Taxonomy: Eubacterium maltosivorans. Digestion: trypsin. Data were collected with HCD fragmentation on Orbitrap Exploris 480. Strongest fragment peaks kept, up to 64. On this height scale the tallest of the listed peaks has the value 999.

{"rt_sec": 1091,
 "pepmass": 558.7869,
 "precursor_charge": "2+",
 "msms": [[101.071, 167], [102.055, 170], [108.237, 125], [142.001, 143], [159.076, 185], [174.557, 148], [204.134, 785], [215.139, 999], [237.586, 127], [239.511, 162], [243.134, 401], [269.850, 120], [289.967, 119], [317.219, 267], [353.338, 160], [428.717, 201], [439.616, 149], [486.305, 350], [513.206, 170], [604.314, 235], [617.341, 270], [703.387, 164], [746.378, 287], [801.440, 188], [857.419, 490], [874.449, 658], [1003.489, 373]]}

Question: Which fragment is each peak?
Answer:
m/z 101.071: imm. Q
m/z 102.055: imm. E
m/z 204.134: y(2)
m/z 215.139: a(2)
m/z 243.134: b(2)
m/z 317.219: y(3)
m/z 428.717: y(7)-H2O^2+
m/z 617.341: y(5)
m/z 746.378: y(6)
m/z 857.419: y(7)-NH3
m/z 874.449: y(7)
m/z 1003.489: y(8)

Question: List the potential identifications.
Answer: LEQENWIGK
Confidence: firm, 99%

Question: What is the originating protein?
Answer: Leucine--tRNA ligase (leuS, A0A4P9C6Z3), residues 217 to 225.

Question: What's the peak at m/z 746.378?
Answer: The ion y(6) gives the peak at m/z 746.378; it corresponds to the last 6 residues (ENWIGK), charge 1+.